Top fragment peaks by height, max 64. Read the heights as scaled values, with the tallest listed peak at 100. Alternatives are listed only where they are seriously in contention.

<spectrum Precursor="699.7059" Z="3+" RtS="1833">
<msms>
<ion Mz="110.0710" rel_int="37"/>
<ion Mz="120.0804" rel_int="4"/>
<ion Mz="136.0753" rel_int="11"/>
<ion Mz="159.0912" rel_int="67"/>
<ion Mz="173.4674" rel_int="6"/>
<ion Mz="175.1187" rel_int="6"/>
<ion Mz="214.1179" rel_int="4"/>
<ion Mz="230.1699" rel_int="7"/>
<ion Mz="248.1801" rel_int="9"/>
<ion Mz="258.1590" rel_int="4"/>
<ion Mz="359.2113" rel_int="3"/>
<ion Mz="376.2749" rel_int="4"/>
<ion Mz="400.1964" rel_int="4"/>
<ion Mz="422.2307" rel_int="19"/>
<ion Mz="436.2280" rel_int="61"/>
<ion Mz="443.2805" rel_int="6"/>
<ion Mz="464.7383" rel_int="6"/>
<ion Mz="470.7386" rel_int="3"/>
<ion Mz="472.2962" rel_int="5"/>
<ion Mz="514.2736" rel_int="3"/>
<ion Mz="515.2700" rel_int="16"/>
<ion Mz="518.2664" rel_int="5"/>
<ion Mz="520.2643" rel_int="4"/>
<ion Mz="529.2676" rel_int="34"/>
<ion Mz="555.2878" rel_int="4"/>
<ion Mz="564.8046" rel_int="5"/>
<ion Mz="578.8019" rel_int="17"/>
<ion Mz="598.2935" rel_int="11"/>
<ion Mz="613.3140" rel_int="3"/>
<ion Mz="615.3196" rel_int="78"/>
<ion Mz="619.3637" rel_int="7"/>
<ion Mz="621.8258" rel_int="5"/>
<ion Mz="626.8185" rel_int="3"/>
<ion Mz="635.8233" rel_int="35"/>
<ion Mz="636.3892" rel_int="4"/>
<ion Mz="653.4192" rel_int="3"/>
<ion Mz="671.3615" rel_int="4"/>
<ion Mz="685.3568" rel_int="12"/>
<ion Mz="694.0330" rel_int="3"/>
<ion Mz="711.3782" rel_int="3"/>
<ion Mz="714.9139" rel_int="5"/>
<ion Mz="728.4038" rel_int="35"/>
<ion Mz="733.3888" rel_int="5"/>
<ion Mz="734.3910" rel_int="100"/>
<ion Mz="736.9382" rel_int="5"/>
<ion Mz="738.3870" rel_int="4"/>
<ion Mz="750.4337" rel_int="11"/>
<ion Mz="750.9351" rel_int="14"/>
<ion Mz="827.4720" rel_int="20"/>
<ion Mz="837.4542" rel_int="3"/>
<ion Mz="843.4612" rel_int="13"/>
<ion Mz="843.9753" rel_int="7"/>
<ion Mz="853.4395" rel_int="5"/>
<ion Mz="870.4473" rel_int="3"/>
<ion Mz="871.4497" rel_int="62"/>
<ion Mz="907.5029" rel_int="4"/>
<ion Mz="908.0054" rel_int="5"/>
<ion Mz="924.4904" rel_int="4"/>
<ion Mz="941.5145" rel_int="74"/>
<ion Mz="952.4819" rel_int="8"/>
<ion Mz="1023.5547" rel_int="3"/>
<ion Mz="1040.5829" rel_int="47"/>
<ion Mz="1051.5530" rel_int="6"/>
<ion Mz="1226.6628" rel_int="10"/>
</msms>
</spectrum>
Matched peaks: y1 +R 175.12; y5 518.27; y6 +P 615.32; y7 +L 728.40; y8 +V 827.47; y9 +N 941.51; y10 +V 1040.58; y11 +W 1226.66; b1 +[+229.1629]-E 359.21; b2 +L 472.30; b3 +F 619.36; b4 +D 734.39; b5 +H 871.45; b5^2+ 436.23; b6^2+ +W 529.27; b7^2+ +V 578.80; b8^2+ +N 635.82; b9^2+ +V 685.36; y2-18 258.16; y6-17 598.29; y7-17 711.38; y9-17 924.49; y10-17 1023.55; b5-18 853.44; b6-18^2+ 520.26; b8-18^2+ 626.82; b10-17^2+ 733.39; prec-17^3+ 694.03; internal VN 214.12; internal WVN 400.20; Imm-H 110.07; Imm-F 120.08; Imm-W 159.09; intact tag 230.17
Likeliest peptide: [+229.1629]-ELFDHWVNVLPGQGTR
ID confidence: confident
Modified residues: a TMT 6/10/11-plex tag on the N-terminus | Chemical formula: C93[13C]4H146N25[15N]O26 | Calculated mass: 2096.1006 Da | Precursor error: -2.3 ppm | Matched intensity: 80% | Bond coverage: 12 of 15 | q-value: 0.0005 | Taxon: Chaetomium thermophilum

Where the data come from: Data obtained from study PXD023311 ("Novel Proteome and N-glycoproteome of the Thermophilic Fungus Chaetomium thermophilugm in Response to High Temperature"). Sample source (organism): Thermochaetoides thermophila. Conditions of this sample: strain: CGMCC 3.17990; material: mycelium; medium: CCM medium; time: 3 days growth; temperature: 30, 50 and 55 °C mixed in one TMT set; fraction: 16. The protein sample was treated with trypsin for digestion. Acquisition details: instrument Q Exactive Plus, fragmentation HCD.